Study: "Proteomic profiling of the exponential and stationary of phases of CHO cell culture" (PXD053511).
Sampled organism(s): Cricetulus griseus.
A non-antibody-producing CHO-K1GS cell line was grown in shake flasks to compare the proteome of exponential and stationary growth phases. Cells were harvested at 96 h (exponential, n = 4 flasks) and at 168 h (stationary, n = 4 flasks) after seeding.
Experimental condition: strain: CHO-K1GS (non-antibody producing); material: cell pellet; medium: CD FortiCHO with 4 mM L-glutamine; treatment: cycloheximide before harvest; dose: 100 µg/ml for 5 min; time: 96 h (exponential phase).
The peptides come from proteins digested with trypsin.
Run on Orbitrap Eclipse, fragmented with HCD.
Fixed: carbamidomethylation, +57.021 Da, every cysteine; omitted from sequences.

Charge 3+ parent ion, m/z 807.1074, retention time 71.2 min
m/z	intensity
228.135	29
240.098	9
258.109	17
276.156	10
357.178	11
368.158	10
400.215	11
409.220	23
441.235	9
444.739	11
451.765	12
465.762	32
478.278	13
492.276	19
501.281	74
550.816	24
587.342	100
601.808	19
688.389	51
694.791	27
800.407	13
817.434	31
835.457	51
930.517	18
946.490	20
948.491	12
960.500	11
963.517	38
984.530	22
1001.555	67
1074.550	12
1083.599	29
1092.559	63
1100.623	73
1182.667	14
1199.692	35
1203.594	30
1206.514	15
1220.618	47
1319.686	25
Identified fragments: 276.156 = y2 +EK | 587.342 = y5 +PTL | 688.389 = y6 +T | 835.457 = y7 +F | 963.517 = y8 +Q | 1092.559 = y9 +E | 1220.618 = y10 +Q | 1319.686 = y11 +V | 228.135 = b2 +QV | 478.278 = b4 +IH | 817.434 = b7 +PNQ | 409.220 = b7(2+) | 930.517 = b8 +I | 465.762 = b8(2+) | 1001.555 = b9 +A | 501.281 = b9(2+) | 1100.623 = b10 +V | 550.816 = b10(2+) | 1199.692 = b11 +V | 946.490 = y8-NH3 | 1074.550 = y9-H2O | 1203.594 = y10-NH3 | 601.808 = y10-H2O(2+) | 800.407 = b7-NH3 | 400.215 = b7-H2O(2+) | 984.530 = b9-NH3 | 492.276 = b9-H2O(2+) | 1083.599 = b10-NH3 | 1182.667 = b11-NH3 | 240.098 = internal QE-H2O | 258.109 = internal QE | 357.178 = internal VQE | 441.235 = internal PTLE
Proposed peptide: QVIHPNQIAVVQEQFTPTLEK (confidence 99%)
Elemental formula: C109H175N29O33
Monoisotopic mass: 2418.2907 Da
Mass error: +4.0 ppm
Explained intensity: 91%
Bond coverage: 13 of 20
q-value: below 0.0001
Observed mass: 2418.300 Da